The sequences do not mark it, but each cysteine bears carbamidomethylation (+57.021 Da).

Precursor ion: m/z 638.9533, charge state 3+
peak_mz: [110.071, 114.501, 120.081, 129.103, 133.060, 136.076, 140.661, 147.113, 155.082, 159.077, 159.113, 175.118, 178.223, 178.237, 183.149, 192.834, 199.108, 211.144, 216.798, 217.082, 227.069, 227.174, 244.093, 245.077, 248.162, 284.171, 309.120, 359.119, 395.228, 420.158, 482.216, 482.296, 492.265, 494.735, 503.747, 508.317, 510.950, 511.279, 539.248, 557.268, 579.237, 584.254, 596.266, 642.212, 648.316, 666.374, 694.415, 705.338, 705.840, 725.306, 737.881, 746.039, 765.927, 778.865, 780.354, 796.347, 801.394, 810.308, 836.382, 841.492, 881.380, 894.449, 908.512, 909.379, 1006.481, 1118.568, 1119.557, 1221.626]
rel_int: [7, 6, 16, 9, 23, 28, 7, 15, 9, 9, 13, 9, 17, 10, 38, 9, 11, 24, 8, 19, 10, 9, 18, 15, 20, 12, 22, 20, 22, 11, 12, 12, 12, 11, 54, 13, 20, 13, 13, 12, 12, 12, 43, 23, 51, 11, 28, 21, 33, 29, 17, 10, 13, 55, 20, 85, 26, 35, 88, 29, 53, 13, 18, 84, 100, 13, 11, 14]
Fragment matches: no assignments
Best hit: unknown
Neutral mass: 1913.838 Da

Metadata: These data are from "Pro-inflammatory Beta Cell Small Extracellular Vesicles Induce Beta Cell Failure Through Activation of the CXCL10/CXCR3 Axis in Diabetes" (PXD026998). The sample derives from Mus musculus. The protease here was trypsin. Instrument: Orbitrap Fusion Lumos; fragmentation: HCD.